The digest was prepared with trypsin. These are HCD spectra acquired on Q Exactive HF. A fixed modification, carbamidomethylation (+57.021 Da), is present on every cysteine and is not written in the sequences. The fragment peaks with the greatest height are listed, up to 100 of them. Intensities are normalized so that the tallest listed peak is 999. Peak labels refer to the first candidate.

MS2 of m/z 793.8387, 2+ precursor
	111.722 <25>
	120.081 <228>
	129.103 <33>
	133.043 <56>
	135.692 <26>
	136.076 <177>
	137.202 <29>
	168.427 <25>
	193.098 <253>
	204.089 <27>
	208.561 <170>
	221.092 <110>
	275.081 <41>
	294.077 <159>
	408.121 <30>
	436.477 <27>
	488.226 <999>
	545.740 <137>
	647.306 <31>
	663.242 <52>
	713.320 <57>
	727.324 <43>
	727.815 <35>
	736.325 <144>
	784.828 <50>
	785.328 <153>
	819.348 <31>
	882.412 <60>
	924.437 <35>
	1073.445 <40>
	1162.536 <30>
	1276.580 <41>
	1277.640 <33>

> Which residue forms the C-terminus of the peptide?
Aspartate [D].

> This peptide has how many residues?
The peptide is 13 residues long.

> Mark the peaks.
294.077 y(2), 408.121 y(3), 663.242 y(6), 819.348 y(7), 488.226 y(8)^2, 545.740 y(9)^2, 221.092 b(2), 924.437 b(7), 647.306 b(11)^2, 727.324 b(12)^2, 1073.445 y(9)-NH3, 1162.536 b(10)-NH3, 1276.580 b(11)-NH3, 193.098 a(2), 784.828 p-H2O^2, 785.328 p-NH3^2, 275.081 internal NC, 120.081 F immonium, 133.043 C(cam) immonium, 136.076 Y immonium

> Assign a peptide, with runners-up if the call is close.
1. GYFEDRRPSANCD | 99%

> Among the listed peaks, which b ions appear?
b2, b7, b11 and b12.

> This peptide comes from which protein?
Glutamine synthetase (GLUL, A0ABI7WDJ3), residues 468 to 480.

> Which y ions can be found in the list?
y2, y3, y6, y7, y8 and y9.